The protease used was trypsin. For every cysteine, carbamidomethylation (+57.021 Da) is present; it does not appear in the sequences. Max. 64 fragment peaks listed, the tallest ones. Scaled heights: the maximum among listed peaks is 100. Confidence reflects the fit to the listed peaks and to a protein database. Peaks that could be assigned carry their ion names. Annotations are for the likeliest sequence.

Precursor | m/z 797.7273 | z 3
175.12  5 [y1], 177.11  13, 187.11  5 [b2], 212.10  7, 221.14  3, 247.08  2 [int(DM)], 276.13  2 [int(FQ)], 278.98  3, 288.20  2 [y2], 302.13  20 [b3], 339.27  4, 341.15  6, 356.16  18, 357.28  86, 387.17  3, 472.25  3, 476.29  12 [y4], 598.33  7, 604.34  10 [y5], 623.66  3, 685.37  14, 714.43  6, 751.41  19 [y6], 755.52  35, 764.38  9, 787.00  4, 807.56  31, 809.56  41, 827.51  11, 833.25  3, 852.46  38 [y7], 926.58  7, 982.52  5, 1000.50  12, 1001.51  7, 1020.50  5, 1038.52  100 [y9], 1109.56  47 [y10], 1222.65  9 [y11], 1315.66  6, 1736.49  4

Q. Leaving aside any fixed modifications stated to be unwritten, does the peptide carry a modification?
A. None to report.

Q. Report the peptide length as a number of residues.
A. Residue count: 22.

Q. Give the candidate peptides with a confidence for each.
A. SVDMGFFSGIQLAGETFQSTLR (firm, 99%)

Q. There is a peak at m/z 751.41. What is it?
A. It is y6 at m/z 751.41: the last 6 residues (FQSTLR), charge 1+.

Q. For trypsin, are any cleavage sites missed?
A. None were missed.

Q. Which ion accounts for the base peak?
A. It is y9 at m/z 1038.52: the last 9 residues (GETFQSTLR), charge 1+.